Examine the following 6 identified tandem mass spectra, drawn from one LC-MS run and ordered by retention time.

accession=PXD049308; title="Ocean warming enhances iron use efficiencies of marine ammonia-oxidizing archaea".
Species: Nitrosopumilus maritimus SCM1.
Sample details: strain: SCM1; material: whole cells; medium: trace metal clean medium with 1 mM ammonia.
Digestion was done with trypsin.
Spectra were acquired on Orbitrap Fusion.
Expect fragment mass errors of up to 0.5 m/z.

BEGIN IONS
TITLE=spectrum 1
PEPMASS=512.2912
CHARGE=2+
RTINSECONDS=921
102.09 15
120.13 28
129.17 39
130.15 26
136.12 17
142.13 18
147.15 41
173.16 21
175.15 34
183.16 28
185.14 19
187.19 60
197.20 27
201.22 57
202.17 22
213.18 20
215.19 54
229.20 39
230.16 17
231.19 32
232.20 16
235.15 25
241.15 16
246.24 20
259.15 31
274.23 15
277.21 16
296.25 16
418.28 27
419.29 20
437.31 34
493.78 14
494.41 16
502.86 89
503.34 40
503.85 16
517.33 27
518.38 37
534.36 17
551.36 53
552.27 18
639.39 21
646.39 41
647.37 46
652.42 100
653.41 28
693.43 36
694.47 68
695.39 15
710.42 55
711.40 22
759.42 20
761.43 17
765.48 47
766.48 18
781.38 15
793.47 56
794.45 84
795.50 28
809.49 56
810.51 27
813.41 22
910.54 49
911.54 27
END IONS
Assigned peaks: {"a2": 187.19, "y7": 809.49, "y6": 710.42, "b2": 215.19, "y8": 910.54, "y1": 147.15, "prec-H2O++": 503.34, "y1-H2O": 129.17, "y7 iso1": 810.51, "b2-H2O": 197.20, "y8 iso1": 911.54, "y6 iso1": 711.40, "y5": 639.39, "immonium Y": 136.12, "b3-H2O": 296.25}
ID: ITVAYTVEK
Confidence: confident

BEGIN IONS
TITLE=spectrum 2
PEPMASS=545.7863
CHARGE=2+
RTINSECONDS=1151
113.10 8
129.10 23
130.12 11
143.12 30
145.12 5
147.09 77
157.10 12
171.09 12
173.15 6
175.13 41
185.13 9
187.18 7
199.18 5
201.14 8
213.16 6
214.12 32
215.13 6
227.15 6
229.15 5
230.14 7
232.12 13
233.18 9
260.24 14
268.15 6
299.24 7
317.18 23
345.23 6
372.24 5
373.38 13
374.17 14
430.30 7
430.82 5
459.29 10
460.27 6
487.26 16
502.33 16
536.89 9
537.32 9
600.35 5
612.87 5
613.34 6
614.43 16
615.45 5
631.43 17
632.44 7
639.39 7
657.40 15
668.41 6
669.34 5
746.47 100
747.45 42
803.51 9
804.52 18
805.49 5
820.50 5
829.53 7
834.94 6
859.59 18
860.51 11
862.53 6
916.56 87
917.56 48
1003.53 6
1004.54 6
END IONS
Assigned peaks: {"y6": 746.47, "y8": 916.56, "a2 or y1": 147.09, "y8 iso1": 917.56, "y6 iso1": 747.45, "b2": 175.13, "b3-H2O": 214.12, "a4": 317.18, "y1-H2O": 129.10, "y7": 859.59, "y5": 631.43, "y5-NH3": 614.43, "y4": 502.33, "y2": 260.24, "b3": 232.12, "y3": 373.38, "b2-H2O": 157.10, "y7 iso1": 860.51, "prec-H2O++": 536.89, "y7++": 430.30, "y5 iso1": 632.44, "b4": 345.23, "y9": 1003.53, "b5": 460.27, "y5-H2O": 613.34, "y5-NH3 iso1": 615.45}
ID: SSGIDEELIK
Confidence: confident

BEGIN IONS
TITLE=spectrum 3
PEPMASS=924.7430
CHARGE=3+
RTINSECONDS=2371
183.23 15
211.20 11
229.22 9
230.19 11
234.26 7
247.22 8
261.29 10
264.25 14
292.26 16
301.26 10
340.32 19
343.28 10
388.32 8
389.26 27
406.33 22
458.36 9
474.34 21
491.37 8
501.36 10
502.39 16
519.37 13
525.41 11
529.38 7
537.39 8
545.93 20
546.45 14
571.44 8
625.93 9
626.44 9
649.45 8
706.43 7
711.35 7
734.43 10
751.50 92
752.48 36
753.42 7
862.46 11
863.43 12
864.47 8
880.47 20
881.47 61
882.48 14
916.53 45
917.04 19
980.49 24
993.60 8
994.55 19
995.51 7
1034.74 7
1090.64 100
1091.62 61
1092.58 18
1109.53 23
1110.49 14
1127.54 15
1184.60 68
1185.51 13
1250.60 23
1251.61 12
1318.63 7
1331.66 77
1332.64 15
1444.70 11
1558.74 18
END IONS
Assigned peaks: {"y9": 1090.64, "y6": 751.50, "y9 iso1": 1091.62, "b8": 881.47, "y6 iso1": 752.48, "b10": 1109.53, "y10": 1250.60, "y3-H2O": 406.33, "y7": 880.47, "y9++": 545.93, "b9": 994.55, "b8 iso1": 882.48, "b10 iso1": 1110.49, "b8-H2O or y7-NH3": 863.43, "y10 iso1": 1251.61, "y4": 525.41, "y7-H2O": 862.46, "y6-NH3": 734.43, "y2": 261.29, "y10++": 625.93, "y8": 993.60, "b6": 711.35, "b12-H2O": 1318.63, "b9 iso1": 995.51}
ID: FDADM(ox)DGILDINDAC(cam)PLEPETYNK
Confidence: fairly confident

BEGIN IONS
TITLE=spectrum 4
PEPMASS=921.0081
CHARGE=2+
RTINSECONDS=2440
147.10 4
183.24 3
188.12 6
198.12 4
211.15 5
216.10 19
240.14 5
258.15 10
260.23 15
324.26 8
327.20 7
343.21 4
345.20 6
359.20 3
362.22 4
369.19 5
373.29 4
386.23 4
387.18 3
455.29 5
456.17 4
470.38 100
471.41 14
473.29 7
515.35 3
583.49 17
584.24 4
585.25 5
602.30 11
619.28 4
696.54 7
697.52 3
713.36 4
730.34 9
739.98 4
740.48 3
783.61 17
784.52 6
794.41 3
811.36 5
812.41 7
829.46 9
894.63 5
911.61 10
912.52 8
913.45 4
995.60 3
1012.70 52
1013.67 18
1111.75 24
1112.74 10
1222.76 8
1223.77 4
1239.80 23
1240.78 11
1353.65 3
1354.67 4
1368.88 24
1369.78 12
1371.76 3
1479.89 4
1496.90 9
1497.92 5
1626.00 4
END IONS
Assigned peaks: {"y4": 470.38, "y9": 1012.70, "y12": 1368.88, "y10": 1111.75, "y11": 1239.80, "b2": 216.10, "y9 iso1": 1013.67, "y5": 583.49, "y7": 783.61, "y2": 260.23, "y4 iso1": 471.41, "y12 iso1": 1369.78, "b5": 602.30, "y11 iso1": 1240.78, "y8": 911.61, "y10 iso1": 1112.74, "b6": 730.34, "b7": 829.46, "y13": 1496.90, "y11-NH3": 1222.76, "b7-NH3": 812.41, "y6": 696.54, "b3-H2O": 327.20, "b4": 473.29, "y7 iso1": 784.52, "b3": 345.20, "a2": 188.12, "b5-NH3": 585.25, "b4-H2O": 455.29, "y8-NH3": 894.63, "y13 iso1": 1497.92, "b7-H2O": 811.36, "y13-H2O++": 739.98, "b5-H2O": 584.24, "y13-NH3": 1479.89, "b6-NH3": 713.36, "y1": 147.10, "y11-NH3 iso1": 1223.77, "y14": 1626.00, "b2-H2O": 198.12, "y3": 373.29, "b12-NH3": 1354.67, "b12": 1371.76, "y9-NH3": 995.60, "y6 iso1": 697.52, "b12-H2O": 1353.65}
ID: NTEQEQVTQSLLPILK
Confidence: confident

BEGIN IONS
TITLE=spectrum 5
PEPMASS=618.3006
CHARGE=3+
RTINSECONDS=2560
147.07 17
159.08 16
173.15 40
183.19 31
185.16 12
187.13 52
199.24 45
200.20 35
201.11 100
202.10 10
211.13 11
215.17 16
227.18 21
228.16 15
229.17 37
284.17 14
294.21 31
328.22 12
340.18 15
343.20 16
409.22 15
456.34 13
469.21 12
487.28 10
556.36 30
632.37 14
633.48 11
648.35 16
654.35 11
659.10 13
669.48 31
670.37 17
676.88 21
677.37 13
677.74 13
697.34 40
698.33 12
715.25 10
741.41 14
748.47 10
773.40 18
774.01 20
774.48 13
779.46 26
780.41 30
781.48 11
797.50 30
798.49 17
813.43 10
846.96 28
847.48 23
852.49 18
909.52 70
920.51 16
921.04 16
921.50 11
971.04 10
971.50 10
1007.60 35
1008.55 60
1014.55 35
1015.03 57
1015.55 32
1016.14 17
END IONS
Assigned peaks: {"a2": 201.11, "b2": 229.17, "y5": 669.48, "y2": 294.21, "y4": 556.36, "b14++ or y6-NH3": 780.41, "y6": 797.50, "y6-H2O": 779.46, "y5 iso1": 670.37, "y6 iso1": 798.49, "y1": 147.07, "y3": 409.22, "b2-H2O": 211.13}
ID: EVPIEGANDMQIFDFK
Confidence: fairly confident

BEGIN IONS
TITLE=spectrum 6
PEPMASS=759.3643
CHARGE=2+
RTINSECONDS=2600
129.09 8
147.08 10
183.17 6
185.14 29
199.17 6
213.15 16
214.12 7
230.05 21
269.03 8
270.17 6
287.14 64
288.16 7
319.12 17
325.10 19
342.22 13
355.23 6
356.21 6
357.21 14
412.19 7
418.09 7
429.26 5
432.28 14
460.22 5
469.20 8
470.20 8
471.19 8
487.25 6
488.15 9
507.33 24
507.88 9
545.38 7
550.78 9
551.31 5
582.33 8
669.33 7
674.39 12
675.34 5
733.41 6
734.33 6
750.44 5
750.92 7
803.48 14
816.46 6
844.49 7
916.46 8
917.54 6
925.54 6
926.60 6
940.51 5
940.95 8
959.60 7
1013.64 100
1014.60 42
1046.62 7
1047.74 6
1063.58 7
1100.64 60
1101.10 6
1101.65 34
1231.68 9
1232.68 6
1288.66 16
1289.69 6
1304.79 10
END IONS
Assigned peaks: {"y9": 1013.64, "b3": 287.14, "y10": 1100.64, "y9 iso1": 1014.60, "y9++": 507.33, "b2": 230.05, "y3": 319.12, "b2-NH3": 213.15, "y12": 1288.66, "y7": 803.48, "y4": 432.28, "y6": 674.39, "y1": 147.08, "y11": 1231.68, "y10++": 550.78, "b5-NH3": 488.15, "b3-H2O": 269.03, "y8": 916.46, "y1-H2O": 129.09, "b8": 844.49, "b4": 418.09, "y5": 545.38, "b5-H2O": 487.25, "y12 iso1": 1289.69, "y8 iso1": 917.54, "y11 iso1": 1232.68, "a8": 816.46, "prec-H2O++": 750.44, "y6 iso1": 675.34}
ID: DNGMSPLEELIGDK
Confidence: confident